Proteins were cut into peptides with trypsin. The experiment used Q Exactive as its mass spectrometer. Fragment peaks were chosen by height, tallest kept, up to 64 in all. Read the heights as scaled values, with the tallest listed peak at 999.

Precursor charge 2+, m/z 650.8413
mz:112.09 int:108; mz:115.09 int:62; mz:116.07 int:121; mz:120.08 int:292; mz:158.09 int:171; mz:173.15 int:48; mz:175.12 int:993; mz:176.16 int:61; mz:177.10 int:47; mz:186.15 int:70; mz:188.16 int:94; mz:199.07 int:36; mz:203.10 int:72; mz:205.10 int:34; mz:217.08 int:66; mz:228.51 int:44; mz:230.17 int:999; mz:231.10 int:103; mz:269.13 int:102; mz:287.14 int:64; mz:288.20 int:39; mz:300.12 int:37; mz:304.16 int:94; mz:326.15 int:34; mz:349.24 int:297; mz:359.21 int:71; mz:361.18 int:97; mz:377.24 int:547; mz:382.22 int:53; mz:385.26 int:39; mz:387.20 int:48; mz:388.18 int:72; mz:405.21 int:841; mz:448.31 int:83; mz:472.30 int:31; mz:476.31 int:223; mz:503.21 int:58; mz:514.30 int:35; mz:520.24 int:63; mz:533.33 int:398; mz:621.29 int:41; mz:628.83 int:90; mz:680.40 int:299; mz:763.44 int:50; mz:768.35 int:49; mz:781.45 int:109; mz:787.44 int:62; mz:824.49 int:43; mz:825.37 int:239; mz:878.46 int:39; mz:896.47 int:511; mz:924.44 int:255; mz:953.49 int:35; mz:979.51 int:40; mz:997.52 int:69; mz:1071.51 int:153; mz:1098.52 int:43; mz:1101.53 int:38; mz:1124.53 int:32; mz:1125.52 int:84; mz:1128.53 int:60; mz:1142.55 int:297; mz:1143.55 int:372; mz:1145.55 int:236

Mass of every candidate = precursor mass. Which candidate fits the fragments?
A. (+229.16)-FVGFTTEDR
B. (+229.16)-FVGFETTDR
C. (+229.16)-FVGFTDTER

C, that is, (+229.16)-FVGFTDTER.

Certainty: 0.99
Annotated peaks:
mz,ion
230.17,intact tag
175.12,y1
405.21,y3
377.24,b1
896.47,b6
533.33,b3
680.40,b4
349.24,a1
120.08,immonium F
924.44,y8
825.37,y7
476.31,b2
158.09,y1-NH3
781.45,b5
112.09,immonium R-NH3
231.10,int TE
304.16,y2
448.31,a2
203.10,int TE-CO
388.18,y3-NH3
997.52,b7
217.08,int TD
287.14,y2-NH3
520.24,y4
503.21,y4-NH3
763.44,b5-H2O
768.35,y6
387.20,y3-H2O
177.10,int GF-CO
621.29,y5
979.51,b7-H2O
878.46,b6-H2O
199.07,int TD-H2O
205.10,int GF